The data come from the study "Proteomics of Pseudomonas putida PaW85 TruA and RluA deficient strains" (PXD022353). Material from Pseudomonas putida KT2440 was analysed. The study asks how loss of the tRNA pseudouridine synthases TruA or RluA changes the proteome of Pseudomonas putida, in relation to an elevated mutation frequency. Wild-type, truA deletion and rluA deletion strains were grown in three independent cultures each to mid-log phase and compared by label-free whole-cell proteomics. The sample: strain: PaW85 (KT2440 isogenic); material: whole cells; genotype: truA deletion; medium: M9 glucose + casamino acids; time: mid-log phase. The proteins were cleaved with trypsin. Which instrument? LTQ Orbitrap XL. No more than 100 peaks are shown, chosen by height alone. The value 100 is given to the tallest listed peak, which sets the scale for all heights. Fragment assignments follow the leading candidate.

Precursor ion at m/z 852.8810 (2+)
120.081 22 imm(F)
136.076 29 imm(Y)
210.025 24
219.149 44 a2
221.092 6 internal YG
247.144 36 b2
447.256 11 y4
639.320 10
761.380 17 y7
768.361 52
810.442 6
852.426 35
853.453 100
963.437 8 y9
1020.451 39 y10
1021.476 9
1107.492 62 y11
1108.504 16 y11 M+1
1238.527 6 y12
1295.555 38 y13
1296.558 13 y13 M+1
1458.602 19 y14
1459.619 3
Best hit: VFYGMSGSDANETQAK - 99%
Modified residues: none
Formula: C72H109N19O27S
Precursor error: +0.8 ppm
Share of listed intensity explained: 61%
Backbone bonds with an ion: 8 of 15
Precursor neutral mass: 1703.747 Da
Stretches of unproven order: V1-F2, S8-D9, A10-E12, T13-K16